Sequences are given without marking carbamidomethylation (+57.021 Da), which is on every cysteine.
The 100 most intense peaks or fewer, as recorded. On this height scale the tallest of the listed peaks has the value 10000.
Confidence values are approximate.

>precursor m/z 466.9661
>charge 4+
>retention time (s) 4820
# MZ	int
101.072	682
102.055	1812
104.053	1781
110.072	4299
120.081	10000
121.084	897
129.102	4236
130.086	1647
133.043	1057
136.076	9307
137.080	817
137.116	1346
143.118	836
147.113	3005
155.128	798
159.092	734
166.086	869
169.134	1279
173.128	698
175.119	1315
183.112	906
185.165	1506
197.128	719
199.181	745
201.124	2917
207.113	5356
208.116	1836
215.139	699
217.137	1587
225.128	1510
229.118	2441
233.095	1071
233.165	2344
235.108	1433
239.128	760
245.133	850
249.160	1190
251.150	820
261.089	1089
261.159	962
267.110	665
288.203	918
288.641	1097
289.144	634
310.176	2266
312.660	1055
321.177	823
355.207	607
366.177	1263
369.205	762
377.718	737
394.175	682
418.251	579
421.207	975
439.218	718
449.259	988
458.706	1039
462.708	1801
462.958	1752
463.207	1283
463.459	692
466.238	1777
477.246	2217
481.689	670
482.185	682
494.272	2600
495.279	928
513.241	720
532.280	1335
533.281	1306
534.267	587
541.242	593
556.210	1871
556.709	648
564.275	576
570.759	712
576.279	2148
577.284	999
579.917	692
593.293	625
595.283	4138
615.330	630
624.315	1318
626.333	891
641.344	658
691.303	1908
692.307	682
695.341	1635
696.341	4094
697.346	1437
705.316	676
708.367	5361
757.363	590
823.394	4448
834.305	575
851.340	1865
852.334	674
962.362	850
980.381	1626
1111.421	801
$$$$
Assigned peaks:
- y1 +K, 147.113
- y2 +Y, 310.176
- y3 +E, 439.218
- y4 +H, 576.279
- y4++, 288.641
- y5 +N[+0.9840], 691.303
- y6 +C, 851.340
- y7 +E, 980.381
- y8 +M, 1111.421
- y8++, 556.210
- y12+++, 541.242
- b4, 494.272
- b5 +F, 641.344
- b5++, 321.177
- b6++ +L, 377.718
- y1-H2O, 129.102
- y1-NH3, 130.086
- y3-H2O, 421.207
- y6-NH3, 834.305
- y7-H2O, 962.362
- y7-H2O++, 481.689
- y7-NH3++, 482.185
- b4-NH3, 477.246
- b4-NH3++, 239.128
- b5-NH3, 624.315
- b5-NH3++, 312.660
- b6-NH3++, 369.205
- b11-NH3++, 705.316
- prec-NH3++++, 462.708
- int(DL-CO), 201.124
- int(LM-CO), 217.137
- int(DL), 229.118
- int(ME-CO), 233.095
- int(FL-CO), 233.165
- int(LM), 245.133
- int(LH), 251.150
- int(ME), 261.089
- int(FL), 261.159
- int(HE), 267.110
- int(DLH), 366.177
- E immonium, 102.055
- M immonium, 104.053
- H immonium, 110.072
- F immonium, 120.081
- C(cam) immonium, 133.043
- Y immonium, 136.076
- F immonium isotope, 121.084
- Y immonium isotope, 137.080
- y4++ isotope, 289.144
- prec-NH3++++ isotope, 462.958
- prec-NH3++++ 2nd isotope, 463.207
- prec-NH3++++ 3rd isotope, 463.459
- b4 isotope, 495.279
- y8++ isotope, 556.709
- y4 isotope, 577.284
- y5 isotope, 692.307
Suggested sequence: KDLHFLMECN[+0.9840]HEYK [confident]
PTMs: deamidation on N10 | Molecular formula: C82H121N21O25S2 | Share of listed intensity explained: 61% | Bonds covered: 11 of 13 | Source protein: Sorting nexin-9 (SNX9, Q9Y5X1) | Residues: 484-497 | Precursor neutral mass: 1863.835 Da | Residues whose order the peaks leave open: K1-D2, L3-H4

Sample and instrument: organism=Homo sapiens. Sample details: material: prostate tissue, FFPE radical prostatectomy; extract: whole cell protein extract, FASP digest; method: super-SILAC spike-in, SAX fractionation, Q Exactive. Peptides were generated by digestion with trypsin. Precursor fragmentation: HCD.